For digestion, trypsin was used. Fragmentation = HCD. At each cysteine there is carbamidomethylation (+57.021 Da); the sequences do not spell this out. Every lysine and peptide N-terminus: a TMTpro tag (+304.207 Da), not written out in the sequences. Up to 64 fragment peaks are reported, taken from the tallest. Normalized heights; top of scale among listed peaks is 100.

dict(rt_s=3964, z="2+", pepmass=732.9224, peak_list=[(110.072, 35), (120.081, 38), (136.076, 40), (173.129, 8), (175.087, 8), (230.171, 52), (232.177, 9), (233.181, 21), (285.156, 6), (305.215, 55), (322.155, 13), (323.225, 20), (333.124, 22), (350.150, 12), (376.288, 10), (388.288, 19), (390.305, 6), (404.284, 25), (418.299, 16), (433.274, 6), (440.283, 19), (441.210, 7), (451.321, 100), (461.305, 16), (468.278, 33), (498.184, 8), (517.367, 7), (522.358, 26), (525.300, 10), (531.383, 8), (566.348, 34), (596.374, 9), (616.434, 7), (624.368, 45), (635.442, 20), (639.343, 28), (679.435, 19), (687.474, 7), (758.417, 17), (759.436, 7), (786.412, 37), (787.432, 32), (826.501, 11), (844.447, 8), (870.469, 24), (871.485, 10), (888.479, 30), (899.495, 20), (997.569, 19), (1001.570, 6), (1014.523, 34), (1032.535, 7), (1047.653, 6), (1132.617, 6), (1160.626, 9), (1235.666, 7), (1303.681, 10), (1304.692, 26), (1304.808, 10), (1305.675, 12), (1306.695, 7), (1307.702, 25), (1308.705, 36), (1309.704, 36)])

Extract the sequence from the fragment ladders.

Converting the precursor at m/z 732.9224 (2+) to neutral mass gives 1463.830 Da.

Start at 19.018 (water plus a proton) and follow the y series from the C-terminus:
y1 451.321: +432.303 = K(+304.21)
y2 566.348: +115.027 = D
y3 679.435: +113.087 = L/I
y4 826.501: +147.066 = F
y6 997.569: +171.068 = maybe G + N; order not shown
Mass difference, last y ion to MH+: 467.27 = Y with the terminal +304.21

b series, N-terminal residue first, counted from a proton (1.007):
b1 468.278: +467.271 = Y with the terminal +304.21
b2 525.300: +57.022 = G
b3 639.343: +114.043 = N
b4 786.412: +147.069 = F
b5 899.495: +113.083 = L/I
b6 1014.523: +115.028 = D
Spacing between the final b ion and MH+ minus water: 432.30 = K(+304.21)

Record: peptide YGNFIDK, matched; mass 1463.827 Da, calculated. The masses do not tell L from I, so that choice is not read from the ladders.

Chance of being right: 99%
Marked peaks: 120.081 imm(F), 136.076 imm(Y), 305.215 intact tag, 440.283 a1, 451.321 y1, 468.278 b1, 525.300 b2, 566.348 y2, 639.343 b3, 679.435 y3, 758.417 a4, 786.412 b4, 826.501 y4, 899.495 b5, 997.569 y6, 1014.523 b6